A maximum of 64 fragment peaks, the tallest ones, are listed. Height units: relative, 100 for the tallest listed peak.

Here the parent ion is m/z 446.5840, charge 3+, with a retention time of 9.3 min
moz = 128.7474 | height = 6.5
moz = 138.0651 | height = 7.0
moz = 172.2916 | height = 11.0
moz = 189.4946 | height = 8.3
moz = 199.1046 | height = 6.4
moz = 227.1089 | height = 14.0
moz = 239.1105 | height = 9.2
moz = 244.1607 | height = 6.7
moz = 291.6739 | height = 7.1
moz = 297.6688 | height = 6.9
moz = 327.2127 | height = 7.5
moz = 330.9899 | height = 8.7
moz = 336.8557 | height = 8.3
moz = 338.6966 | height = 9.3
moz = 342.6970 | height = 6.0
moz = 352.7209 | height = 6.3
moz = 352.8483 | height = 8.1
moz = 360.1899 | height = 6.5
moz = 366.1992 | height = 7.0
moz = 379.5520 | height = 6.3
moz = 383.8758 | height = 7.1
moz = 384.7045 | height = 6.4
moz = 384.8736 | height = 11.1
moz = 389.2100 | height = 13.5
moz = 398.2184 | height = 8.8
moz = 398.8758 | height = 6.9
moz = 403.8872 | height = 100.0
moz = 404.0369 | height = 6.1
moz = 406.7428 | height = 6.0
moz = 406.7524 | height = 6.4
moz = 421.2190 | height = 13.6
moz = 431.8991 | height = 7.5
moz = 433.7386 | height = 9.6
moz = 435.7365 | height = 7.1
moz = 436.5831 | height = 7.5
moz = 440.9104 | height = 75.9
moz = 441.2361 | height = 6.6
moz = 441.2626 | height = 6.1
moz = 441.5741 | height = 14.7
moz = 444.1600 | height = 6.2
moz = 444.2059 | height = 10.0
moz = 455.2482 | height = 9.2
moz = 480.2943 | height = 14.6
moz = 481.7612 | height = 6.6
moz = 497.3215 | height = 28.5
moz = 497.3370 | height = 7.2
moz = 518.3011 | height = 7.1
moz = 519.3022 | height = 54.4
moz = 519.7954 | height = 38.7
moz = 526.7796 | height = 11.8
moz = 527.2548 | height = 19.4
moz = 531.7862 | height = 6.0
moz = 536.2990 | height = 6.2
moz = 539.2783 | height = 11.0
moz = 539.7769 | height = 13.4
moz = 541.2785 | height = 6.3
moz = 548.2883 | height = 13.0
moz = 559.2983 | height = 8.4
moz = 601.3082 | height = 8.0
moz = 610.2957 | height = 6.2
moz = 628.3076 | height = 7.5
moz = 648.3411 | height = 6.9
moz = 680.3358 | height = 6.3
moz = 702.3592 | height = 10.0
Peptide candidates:
  [+57.0215]-SRPETGRPRPK [likely, 65%]
  other [long shot, 35%]
Observed mass: 1336.730 Da
Explained peaks: y2 = 244.1607, y5++ = 327.2127, b3 = 398.2184, b7++ = 421.2190, prec-NH3+++ = 440.9104, y4-NH3 = 480.2943, y4 = 497.3215, y9++ = 519.3022, b4 = 527.2548, b9-NH3++ = 539.2783, b9-NH3++ M+1 = 539.7769, internal PETGR = 541.2785, b5-H2O = 610.2957, b5 = 628.3076

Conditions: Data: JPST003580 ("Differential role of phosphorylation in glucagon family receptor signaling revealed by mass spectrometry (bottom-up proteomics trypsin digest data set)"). Derived from Homo sapiens. Sample details: strain: FreeStyle 293-F; material: cells; treatment: biotinylated GCGR agonist; dose: 1 µM; time: 10 min. Proteins were digested with trypsin.